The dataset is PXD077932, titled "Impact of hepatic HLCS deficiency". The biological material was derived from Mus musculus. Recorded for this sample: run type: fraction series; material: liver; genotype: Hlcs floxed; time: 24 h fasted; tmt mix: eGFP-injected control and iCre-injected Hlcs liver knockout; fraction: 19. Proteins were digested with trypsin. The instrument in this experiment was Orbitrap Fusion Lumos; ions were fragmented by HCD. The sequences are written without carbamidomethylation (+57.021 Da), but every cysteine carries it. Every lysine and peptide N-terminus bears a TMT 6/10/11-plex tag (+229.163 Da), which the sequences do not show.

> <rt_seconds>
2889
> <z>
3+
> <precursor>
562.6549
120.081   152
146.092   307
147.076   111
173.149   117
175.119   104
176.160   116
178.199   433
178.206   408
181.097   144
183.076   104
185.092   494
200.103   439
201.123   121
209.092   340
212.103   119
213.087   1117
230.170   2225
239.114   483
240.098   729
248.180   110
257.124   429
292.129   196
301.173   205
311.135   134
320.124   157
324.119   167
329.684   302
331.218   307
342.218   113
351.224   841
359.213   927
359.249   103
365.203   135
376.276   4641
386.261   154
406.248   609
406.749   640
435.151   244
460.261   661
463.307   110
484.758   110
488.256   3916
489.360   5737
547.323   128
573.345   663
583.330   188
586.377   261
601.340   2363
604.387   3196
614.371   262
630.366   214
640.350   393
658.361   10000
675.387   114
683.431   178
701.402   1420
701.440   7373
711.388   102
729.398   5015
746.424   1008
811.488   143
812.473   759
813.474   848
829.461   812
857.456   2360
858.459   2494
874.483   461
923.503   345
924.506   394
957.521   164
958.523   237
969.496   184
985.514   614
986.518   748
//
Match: EELGAQQPDLK, probability 99%
Modified residues: only the fixed ones
Elemental formula: C68[13C]8H126N16[15N]2O24
Monoisotopic mass: 1684.9401 Da
Bonds covered: 10 of 10
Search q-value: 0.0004
Protein: Sepiapterin reductase (Spr, Q64105)
What each peak is: 658.361: b4 | 701.440: y4 | 489.360: y2 | 729.398: b5 | 376.276: y1 | 488.256: b2 | 604.387: y3 | 858.459: b6 isotope | 601.340: b3 | 857.456: b6 | 230.170: cleaved tag | 701.402: a5 | 213.087: int(PD) | 359.213: b1 | 351.224: y4 2+ | 829.461: a6 | 812.473: y5-NH3 | 986.518: b7 isotope | 573.345: a3 | 460.261: a2 | 406.749: y5-H2O 2+ isotope | 985.514: b7 | 406.248: y5-H2O 2+ | 185.092: int(PD-CO) | 200.103: int(AQ) | 257.124: int(QQ) | 640.350: b4-H2O | 331.218: a1 | 586.377: y3-H2O | 630.366: a4 | 583.330: b3-H2O | 683.431: y4-H2O | 957.521: a7 | 811.488: y5-H2O | 342.218: y4-H2O 2+ | 359.249: y1-NH3 | 711.388: b5-H2O